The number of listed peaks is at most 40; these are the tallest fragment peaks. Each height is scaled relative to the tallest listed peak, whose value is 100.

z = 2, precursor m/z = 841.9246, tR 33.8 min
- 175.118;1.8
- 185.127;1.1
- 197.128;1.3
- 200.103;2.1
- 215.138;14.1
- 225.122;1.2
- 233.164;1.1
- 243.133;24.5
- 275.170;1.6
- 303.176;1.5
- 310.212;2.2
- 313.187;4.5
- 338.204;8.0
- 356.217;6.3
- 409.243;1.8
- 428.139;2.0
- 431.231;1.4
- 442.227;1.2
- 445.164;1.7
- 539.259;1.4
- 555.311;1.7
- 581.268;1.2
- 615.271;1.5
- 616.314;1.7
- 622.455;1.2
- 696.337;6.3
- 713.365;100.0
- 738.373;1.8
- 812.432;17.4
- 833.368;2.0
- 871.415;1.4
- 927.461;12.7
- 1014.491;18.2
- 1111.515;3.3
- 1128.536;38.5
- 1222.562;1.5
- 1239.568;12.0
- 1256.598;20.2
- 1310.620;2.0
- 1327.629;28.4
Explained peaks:
y1 +R: 175.118
y2 +Q: 303.176
y3 +Q: 431.231
y5 +AN: 616.314
y6 +P: 713.365
y7 +V: 812.432
y8 +D: 927.461
y9 +S: 1014.491
y10 +N: 1128.536
y11 +Q: 1256.598
y12 +A: 1327.629
b2 +EL: 243.133
b3 +I: 356.217
b5 +AQ: 555.311
b8 +NSD: 871.415
y6-NH3: 696.337
y10-NH3: 1111.515
y11-NH3: 1239.568
b2-H2O: 225.122
b3-H2O: 338.204
b4-H2O: 409.243
b7-H2O: 738.373
a2: 215.138
IA internal: 185.127
VP internal: 197.128
AQ internal: 200.103
IAQ internal: 313.187
QNSD internal: 445.164
Hits:
1. ELIAQNSDVPANQQR (confidence 0.99)
Modified residues: none | Chemical formula: C69H115N23O26 | Calculated mass: 1681.8384 Da | Observed mass: 1681.835 Da | Order not shown by the fragments: E1-L2, A11-N12

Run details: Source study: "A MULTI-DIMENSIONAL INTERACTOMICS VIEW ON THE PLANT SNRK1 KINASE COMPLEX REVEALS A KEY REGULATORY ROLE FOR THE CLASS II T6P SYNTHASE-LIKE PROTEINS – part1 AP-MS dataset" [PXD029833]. The sample was sourced from Arabidopsis thaliana. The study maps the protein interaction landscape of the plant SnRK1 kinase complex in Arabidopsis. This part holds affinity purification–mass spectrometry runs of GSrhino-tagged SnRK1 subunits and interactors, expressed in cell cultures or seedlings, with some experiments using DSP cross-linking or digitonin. Enzymatic digestion was performed using trypsin.